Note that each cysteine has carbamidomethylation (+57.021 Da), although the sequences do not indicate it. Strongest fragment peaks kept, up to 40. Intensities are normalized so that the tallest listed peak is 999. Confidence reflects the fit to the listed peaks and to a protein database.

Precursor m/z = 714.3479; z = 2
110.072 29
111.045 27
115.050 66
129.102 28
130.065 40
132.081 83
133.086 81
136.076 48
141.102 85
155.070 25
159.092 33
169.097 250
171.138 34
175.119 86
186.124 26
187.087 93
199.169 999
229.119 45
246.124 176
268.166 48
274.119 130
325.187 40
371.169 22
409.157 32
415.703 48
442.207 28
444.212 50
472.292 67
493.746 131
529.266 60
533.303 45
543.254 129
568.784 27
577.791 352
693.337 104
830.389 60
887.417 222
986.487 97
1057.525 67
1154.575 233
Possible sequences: {"SWPAVGHCSSALR": "99%"}
Modifications: only the fixed ones
Formula: C61H94N20O18S
Calculated mass: 1426.6776 Da
Precursor mass error: +2.6 ppm
Share of listed intensity explained: 57%
Residues whose order the peaks leave open: S1-W2, S9-L12
Peak annotations: 110.07 -> immonium H, 141.10 -> internal-PA-CO, 159.09 -> immonium W, 169.10 -> internal-PA, 175.12 -> y1, 246.12 -> a2, 268.17 -> internal-PAV, 274.12 -> b2, 325.19 -> internal-PAVG, 371.17 -> b3, 415.70 -> y7++, 442.21 -> b4, 444.21 -> y8++, 493.75 -> y9++, 529.27 -> y10++, 533.30 -> y5, 568.78 -> y11-H2O++, 577.79 -> y11++, 693.34 -> y6, 830.39 -> y7, 887.42 -> y8, 986.49 -> y9, 1057.53 -> y10, 1154.58 -> y11

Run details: The biological source of the sample is Canis lupus familiaris. The sample: material: serum; extract: SCX elution 100 mM NH4HCO3. The peptides result from digestion with trypsin. Instrument | Q Exactive.